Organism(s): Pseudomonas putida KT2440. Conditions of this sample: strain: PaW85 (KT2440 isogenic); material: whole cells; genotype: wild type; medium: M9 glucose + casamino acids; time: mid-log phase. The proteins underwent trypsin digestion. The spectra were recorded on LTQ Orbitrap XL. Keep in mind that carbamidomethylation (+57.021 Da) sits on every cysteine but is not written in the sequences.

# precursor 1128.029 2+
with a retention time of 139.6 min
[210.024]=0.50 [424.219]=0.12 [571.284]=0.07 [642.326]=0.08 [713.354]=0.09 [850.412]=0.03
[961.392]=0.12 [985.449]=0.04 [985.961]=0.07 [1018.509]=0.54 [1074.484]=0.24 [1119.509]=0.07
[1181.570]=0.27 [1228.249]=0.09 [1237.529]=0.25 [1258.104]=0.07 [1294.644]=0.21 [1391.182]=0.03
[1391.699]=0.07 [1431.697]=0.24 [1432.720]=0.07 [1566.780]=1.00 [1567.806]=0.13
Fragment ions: y4 at 424.219, y5 +F at 571.284, y6 +A at 642.326, y7 +A at 713.354, y8 +H at 850.412, y10 +PA at 1018.509, y11 +Y at 1181.570, y12 +L at 1294.644, y13 +H at 1431.697, y17^2 at 985.449, b7 at 961.392, b8 +L at 1074.484, b9 +Y at 1237.529, prec-NH3^2 at 1119.509
Putative peptide: VWTNCYHLYPAHAAFGGYK
Assignment confidence: near certain, 99%
PTMs: only the fixed ones
Elemental formula: C107H143N27O26S
Monoisotopic mass: 2254.0418 Da
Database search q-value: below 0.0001
Observed mass: 2254.043 Da
Order not shown by the fragments: V1-W2, T3-Y6, P10-A11, G16-K19